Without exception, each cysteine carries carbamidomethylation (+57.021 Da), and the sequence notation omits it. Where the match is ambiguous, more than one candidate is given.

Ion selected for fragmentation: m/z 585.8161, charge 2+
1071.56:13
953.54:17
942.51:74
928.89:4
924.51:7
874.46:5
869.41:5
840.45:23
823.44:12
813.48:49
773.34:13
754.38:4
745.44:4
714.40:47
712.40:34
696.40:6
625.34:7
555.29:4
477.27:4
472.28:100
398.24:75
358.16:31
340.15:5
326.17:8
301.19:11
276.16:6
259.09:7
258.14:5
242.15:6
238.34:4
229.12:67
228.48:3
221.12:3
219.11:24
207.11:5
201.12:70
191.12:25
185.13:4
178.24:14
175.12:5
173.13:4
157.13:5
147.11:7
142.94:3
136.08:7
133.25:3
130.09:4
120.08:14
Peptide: VEEVELPVEK (near certain, 99%)
PTMs: none; Backbone bonds with an ion: 7 of 9; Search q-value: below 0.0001; Protein match: type I protein arginine methyltransferase (LOC113492473, A0A7E5VBR4); Position in protein: 131-140; Precursor neutral mass: 1169.618 Da; Order not shown by the fragments: E5-L6, P7-V8
Fragment matches:
1071.56:13 [y9+]
953.54:17 [unknown]
942.51:74 [y8+]
928.89:4 [unknown]
924.51:7 [y8-H2O+]
874.46:5 [unknown]
869.41:5 [unknown]
840.45:23 [unknown]
823.44:12 [unknown]
813.48:49 [y7+]
773.34:13 [unknown]
754.38:4 [unknown]
745.44:4 [unknown]
714.40:47 [y6+]
712.40:34 [unknown]
696.40:6 [y6-H2O+]
625.34:7 [unknown]
555.29:4 [unknown]
477.27:4 [unknown]
472.28:100 [y4+]
398.24:75 [unknown]
358.16:31 [b3+]
340.15:5 [b3-H2O+]
326.17:8 [int PVE]
301.19:11 [unknown]
276.16:6 [y2+]
259.09:7 [int EE]
258.14:5 [y2-H2O+]
242.15:6 [unknown]
238.34:4 [unknown]
229.12:67 [b2+]
228.48:3 [unknown]
221.12:3 [unknown]
219.11:24 [unknown]
207.11:5 [unknown]
201.12:70 [a2+]
191.12:25 [unknown]
185.13:4 [unknown]
178.24:14 [unknown]
175.12:5 [unknown]
173.13:4 [unknown]
157.13:5 [unknown]
147.11:7 [y1+]
142.94:3 [unknown]
136.08:7 [unknown]
133.25:3 [unknown]
130.09:4 [y1-NH3+]
120.08:14 [unknown]

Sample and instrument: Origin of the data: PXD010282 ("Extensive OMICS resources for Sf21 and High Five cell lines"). Species in the dataset: Spodoptera frugiperda and Trichoplusia ni. Sample conditions: strain: High Five; material: cells; extract: tryptic peptides, high pH reversed-phase prefractionated; method: MaxQuant Andromeda peak list, HCD FTMS. Enzymatic digestion was performed using trypsin. Fragment peaks have been charge-reduced to 1+ wherever their charge could be determined.